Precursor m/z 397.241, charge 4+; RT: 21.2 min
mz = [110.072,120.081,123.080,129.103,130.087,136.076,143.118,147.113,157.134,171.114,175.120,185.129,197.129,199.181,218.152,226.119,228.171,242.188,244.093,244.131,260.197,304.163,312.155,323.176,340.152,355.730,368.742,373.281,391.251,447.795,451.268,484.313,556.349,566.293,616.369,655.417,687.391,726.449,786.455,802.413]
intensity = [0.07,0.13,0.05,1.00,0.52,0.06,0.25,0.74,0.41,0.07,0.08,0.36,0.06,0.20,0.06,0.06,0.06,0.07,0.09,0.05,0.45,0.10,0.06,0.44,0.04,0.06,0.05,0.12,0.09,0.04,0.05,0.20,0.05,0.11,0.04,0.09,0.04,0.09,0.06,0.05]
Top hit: LAVKDKALMDQIIK (99%)
Elemental formula: C71H128N18O20S
Theoretical neutral mass: 1584.9273 Da
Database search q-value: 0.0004
Species: Nitrospira moscoviensis
Neutral mass: 1584.935 Da
Identified fragments: 129.103 y1-H2O+; 147.113 y1+; 130.087 y1-NH3+; 260.197 y2+; 157.134 a2+; 185.129 b2+; 143.118 internal AV-CO; 484.313 y4-NH3+; 373.281 y3+; 655.417 b6+; 726.449 b7+; 244.093 internal DQ; 171.114 internal AV; 242.188 y2-H2O+; 228.171 internal VK; 244.131 internal KD; 616.369 y5+

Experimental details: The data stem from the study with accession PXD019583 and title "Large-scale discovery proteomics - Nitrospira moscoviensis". The biological source of the sample is Nitrospira moscoviensis. Recorded for this sample: strain: M-1; genome: NZ_CP011801.1; material: cells; medium: NOB mineral salts medium with nitrite; setting: membrane bioreactor, steady state; extract: membrane protein fraction (DDM solubilised). Digestion protease: trypsin. Data acquired on Q Exactive.